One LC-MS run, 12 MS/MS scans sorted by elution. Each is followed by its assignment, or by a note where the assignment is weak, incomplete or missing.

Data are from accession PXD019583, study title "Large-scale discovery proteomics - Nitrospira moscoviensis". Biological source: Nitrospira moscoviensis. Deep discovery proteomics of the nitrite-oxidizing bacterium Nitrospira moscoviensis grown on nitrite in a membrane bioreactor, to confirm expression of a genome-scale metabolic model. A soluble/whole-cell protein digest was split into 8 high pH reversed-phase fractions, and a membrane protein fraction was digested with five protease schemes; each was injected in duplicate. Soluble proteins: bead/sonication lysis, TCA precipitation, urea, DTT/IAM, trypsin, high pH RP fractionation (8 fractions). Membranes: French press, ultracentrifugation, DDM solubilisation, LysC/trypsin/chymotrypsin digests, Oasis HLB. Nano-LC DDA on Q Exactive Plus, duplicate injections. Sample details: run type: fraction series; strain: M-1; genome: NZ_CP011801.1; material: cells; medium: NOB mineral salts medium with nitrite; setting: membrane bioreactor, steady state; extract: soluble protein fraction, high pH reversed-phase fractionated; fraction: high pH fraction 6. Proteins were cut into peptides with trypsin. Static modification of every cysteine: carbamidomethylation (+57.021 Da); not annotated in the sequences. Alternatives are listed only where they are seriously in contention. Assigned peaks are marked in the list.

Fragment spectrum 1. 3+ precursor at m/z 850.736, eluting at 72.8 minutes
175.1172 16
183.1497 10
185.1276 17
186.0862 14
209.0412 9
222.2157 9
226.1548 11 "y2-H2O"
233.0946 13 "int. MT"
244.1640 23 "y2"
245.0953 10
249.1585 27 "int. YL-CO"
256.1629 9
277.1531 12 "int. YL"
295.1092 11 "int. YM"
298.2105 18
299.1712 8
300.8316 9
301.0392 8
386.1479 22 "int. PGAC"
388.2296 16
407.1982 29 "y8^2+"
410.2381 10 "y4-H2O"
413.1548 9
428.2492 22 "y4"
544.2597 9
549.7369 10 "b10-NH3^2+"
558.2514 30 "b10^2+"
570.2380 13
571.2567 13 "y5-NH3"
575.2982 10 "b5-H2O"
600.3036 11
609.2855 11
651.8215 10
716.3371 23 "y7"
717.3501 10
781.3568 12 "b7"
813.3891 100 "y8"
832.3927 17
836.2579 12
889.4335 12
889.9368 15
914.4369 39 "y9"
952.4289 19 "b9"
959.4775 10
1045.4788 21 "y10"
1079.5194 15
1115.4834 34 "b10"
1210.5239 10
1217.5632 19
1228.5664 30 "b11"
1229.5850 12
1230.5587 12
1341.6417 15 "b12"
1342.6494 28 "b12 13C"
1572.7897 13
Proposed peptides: {"EVVQHGMGNYLLYMTPGACPSPK at M+1": "confident, 99%"}

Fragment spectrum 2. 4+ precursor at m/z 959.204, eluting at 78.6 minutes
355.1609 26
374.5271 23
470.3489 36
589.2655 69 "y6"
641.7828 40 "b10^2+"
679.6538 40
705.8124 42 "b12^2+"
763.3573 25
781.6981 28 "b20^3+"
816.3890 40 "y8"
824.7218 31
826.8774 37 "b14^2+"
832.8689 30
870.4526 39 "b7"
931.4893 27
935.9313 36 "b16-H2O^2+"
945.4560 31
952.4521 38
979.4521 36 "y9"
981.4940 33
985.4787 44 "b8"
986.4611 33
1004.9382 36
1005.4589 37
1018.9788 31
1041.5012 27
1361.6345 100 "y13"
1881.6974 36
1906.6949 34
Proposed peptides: {"RDWLAVEDHCAGIEHVFLHGQPGEVYNIGGGNER at M+2": "probable, 90%"}

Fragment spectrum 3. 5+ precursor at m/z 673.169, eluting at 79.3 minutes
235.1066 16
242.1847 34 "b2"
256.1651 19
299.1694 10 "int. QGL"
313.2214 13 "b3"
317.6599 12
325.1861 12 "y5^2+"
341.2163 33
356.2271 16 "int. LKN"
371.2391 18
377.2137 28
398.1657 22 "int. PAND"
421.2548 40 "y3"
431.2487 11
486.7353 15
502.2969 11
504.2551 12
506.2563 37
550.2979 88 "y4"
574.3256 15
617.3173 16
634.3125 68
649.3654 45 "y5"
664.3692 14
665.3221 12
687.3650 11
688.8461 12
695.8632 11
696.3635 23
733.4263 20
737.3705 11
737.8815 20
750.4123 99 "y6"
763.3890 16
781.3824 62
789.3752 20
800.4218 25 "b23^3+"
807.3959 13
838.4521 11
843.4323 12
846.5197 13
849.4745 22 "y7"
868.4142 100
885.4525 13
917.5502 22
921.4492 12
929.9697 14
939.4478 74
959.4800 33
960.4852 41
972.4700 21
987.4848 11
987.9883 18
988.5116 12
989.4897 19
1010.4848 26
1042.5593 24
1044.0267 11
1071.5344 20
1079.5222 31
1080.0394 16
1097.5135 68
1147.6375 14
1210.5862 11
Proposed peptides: {"IKAIN[Deamidated]GNTIVLAQGLKNDHPANDIVTVEFVR at M+1": "possible, 50%", "IKAINGNTIVLAQGLKNDHPAN[Deamidated]DIVTVEFVR at M+1": "unlikely, 10%", "IKAINGN[Deamidated]TIVLAQGLKNDHPANDIVTVEFVR at M+1": "unlikely, 10%", "IKAINGNTIVLAQGLKN[Deamidated]DHPANDIVTVEFVR at M+1": "unlikely, 10%"}

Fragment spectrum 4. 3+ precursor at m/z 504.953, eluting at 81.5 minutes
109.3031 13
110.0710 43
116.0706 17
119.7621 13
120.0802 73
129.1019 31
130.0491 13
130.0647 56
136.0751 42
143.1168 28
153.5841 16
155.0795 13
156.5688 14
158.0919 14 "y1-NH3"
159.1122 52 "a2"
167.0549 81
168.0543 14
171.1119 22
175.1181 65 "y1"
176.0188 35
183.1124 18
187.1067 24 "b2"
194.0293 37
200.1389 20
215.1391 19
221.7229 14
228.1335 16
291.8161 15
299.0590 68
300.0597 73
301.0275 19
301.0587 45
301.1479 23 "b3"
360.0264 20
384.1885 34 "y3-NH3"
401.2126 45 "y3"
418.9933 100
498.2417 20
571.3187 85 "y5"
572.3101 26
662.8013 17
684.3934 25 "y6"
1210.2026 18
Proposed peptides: {"SVNLTLAELGLPER at M+1": "probable, 90%"}

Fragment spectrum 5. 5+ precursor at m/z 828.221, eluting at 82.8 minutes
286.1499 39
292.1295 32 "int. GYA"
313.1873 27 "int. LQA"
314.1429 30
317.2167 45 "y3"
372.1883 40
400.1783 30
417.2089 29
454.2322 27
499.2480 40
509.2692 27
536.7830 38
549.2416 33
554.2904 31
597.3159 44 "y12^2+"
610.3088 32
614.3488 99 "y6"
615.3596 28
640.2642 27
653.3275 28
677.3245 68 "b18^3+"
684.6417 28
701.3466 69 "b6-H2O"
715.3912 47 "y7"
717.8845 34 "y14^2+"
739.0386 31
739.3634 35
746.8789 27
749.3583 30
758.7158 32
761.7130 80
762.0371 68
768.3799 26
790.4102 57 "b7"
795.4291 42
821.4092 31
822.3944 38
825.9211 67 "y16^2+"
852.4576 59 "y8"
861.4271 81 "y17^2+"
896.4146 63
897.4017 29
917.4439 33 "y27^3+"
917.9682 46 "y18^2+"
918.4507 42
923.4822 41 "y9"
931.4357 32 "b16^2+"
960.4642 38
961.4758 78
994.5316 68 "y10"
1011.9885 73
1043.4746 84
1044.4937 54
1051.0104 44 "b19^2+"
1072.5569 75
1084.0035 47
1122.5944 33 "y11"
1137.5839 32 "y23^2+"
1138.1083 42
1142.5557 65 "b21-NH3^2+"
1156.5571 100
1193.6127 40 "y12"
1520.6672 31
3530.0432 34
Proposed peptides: {"LKEQGYALTAFYDSHHPAALSLASELQAQAAHTPAEVAK at M+2": "probable, 90%"}

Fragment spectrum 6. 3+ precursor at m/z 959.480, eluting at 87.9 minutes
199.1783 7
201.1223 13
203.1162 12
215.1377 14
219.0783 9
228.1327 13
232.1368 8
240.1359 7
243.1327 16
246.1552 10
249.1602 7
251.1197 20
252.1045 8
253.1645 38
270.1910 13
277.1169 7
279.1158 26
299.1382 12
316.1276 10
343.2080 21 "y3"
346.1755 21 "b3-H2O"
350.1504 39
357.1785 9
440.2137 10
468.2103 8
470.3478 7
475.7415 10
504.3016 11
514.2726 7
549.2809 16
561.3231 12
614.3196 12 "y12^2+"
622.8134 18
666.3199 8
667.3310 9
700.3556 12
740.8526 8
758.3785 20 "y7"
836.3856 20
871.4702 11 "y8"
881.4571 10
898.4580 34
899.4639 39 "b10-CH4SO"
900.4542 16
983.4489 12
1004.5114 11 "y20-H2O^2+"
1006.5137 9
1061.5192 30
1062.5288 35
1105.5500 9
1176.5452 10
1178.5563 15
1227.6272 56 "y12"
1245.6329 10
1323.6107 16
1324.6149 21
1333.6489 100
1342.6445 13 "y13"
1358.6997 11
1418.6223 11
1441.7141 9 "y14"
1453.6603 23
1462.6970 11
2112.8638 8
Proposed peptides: {"YSLLM[Oxidation]AGPGGIDLEVDPSTAIGKDDAPR at M+2": "possible, 55%"}

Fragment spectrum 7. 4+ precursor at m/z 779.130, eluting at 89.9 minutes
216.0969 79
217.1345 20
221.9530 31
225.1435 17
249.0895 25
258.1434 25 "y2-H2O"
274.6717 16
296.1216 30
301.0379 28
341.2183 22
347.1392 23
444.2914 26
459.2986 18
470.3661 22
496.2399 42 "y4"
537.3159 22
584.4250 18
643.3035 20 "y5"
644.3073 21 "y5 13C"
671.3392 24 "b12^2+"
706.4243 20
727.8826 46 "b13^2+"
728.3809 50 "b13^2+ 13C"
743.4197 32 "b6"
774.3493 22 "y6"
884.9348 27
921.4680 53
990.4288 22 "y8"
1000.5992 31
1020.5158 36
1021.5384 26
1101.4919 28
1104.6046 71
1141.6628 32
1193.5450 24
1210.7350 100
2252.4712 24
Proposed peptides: {"RDKPFVPVNCGALPDTLLESEMFGYEK at M+1": "probable, 90%"}

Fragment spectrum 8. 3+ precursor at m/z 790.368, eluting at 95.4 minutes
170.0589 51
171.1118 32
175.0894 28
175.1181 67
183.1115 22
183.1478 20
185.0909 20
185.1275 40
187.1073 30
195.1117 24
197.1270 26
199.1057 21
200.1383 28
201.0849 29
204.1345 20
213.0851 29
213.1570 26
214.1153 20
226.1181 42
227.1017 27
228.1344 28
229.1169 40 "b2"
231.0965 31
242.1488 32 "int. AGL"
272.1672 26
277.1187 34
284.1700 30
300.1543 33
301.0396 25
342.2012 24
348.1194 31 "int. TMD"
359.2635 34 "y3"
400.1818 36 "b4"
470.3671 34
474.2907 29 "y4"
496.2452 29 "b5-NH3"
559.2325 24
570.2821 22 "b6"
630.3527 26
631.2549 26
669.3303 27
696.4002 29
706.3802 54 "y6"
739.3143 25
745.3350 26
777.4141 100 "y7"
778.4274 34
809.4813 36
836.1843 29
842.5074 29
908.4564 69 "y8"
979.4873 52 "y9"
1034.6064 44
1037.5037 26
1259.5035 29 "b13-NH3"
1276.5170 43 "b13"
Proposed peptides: {"LDGNIGCM[Oxidation]VN[Deamidated]GAGLAMATMDVIK at M+1": "probable, 90%"}

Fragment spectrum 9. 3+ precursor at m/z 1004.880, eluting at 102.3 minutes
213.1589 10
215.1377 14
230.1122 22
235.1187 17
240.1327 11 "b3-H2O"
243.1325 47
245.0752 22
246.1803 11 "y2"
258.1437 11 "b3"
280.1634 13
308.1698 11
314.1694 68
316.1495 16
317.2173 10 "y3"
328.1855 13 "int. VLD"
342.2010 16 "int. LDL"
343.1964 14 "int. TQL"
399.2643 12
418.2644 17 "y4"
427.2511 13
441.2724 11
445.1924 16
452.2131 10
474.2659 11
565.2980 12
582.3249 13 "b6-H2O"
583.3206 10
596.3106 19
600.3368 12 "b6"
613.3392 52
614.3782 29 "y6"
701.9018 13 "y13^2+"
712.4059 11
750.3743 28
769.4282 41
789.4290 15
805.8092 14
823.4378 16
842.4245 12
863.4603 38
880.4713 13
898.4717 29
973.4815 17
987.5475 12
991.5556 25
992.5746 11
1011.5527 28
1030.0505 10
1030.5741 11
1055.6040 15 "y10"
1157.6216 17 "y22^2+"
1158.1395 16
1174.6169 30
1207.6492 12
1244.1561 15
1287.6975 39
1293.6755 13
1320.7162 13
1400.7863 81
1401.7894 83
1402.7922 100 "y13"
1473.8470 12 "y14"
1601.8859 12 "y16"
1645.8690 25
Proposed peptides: {"VGTTQLVLDLIEEGAAPHIELAQPVTAVK": "probable, 90%"}
Probable second peptide in the scan: LEAIVGELEKGDLPLDESLKIFEEGIR (3+), giving 243.1325: b2 | 314.1694: b3 | 427.2511: b4 | 474.2659: y4 | 750.3743: y6 | 863.4603: y7 | 991.5556: y8 | 1320.7162: y11 | 1645.8690: y14

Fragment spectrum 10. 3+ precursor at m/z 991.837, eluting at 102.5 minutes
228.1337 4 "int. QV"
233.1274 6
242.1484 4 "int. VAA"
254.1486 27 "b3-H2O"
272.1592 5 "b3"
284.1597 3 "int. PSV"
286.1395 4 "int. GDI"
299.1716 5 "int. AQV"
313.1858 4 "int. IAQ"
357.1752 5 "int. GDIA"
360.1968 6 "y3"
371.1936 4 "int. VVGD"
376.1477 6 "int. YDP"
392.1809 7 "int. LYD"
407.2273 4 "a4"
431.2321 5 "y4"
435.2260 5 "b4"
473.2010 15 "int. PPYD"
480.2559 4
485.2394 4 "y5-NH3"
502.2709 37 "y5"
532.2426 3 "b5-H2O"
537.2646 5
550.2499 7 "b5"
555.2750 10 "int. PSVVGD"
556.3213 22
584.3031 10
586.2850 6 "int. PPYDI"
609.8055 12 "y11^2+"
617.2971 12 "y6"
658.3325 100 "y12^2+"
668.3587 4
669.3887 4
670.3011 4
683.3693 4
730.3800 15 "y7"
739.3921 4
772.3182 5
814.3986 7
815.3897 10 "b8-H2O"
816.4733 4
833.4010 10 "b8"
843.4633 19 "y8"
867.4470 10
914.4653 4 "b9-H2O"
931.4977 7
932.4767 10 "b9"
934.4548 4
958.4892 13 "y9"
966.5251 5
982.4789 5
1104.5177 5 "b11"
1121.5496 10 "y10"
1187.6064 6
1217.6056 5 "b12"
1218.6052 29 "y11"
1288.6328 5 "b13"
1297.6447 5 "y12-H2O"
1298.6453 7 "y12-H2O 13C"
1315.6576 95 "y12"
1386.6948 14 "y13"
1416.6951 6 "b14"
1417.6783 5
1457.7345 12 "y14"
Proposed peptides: {"GTLYDPSVVGDIAQVAAPPYDIIDAAGQR at M+1": "confident, 98%"}

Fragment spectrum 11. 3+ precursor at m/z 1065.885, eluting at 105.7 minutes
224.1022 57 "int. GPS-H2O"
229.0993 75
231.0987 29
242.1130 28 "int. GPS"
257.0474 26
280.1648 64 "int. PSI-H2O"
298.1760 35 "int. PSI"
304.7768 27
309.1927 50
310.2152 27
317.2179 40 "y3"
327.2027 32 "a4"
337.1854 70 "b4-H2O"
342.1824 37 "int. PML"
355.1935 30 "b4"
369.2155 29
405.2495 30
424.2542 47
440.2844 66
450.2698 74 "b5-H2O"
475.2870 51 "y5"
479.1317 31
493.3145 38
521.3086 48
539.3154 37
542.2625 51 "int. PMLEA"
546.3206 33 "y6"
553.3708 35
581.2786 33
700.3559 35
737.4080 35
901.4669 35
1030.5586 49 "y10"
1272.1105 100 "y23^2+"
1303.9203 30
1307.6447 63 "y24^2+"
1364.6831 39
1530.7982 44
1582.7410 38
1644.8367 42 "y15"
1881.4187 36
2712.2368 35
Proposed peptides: {"IGPSILAPMLEALEDDEWAIREQAASALGK at M+1": "probable, 90%"}

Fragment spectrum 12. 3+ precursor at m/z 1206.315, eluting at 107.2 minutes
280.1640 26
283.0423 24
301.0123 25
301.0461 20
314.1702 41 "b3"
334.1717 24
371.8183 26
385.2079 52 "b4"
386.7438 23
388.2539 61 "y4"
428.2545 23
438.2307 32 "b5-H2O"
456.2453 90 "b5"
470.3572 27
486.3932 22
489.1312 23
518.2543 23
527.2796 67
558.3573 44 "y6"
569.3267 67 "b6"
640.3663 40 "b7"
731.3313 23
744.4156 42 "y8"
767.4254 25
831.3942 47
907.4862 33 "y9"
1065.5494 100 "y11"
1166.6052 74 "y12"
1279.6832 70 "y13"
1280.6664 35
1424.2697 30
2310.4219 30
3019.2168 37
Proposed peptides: {"EIAAAIAPTNYLNQPVTVLEQVLTGTYADGLGAIK at M+2": "probable, 85%"}